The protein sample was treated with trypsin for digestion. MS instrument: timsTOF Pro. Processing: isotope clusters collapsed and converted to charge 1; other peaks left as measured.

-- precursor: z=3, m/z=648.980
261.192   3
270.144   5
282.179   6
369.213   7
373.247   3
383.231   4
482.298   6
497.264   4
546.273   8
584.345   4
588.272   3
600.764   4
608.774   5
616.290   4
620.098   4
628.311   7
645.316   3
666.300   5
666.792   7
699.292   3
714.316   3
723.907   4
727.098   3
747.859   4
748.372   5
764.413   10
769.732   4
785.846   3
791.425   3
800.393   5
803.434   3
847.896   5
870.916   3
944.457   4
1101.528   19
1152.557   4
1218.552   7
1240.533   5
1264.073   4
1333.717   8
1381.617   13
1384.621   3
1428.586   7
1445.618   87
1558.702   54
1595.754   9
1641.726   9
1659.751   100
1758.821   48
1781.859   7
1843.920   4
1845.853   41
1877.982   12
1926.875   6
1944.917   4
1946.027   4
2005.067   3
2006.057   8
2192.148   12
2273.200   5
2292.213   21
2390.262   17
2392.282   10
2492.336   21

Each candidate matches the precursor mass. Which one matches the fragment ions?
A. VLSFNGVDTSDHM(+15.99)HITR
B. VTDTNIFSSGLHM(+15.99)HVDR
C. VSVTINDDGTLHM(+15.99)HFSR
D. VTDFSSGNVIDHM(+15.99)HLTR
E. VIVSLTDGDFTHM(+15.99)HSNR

Final answer: C, VSVTINDDGTLHM(+15.99)HFSR. Totals of matched b and y ions: 2 for A, 1 for B, 8 for C, 1 for D and 1 for E.

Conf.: very strong, 99%
Annotated peaks:
mz,ion
369.213,b4-H2O
482.298,b5-H2O
546.273,y4
608.774,y10²⁺
870.916,y15-H2O²⁺
1101.528,y9
1152.557,y10-CH4SO
1381.617,y12-CH4SO
1428.586,y12-NH3
1445.618,y12
1558.702,y13
1595.754,y14-CH4SO
1641.726,y14-H2O
1659.751,y14
1758.821,y15
1781.859,y16-CH4SO
1845.853,y16
1944.917,precursor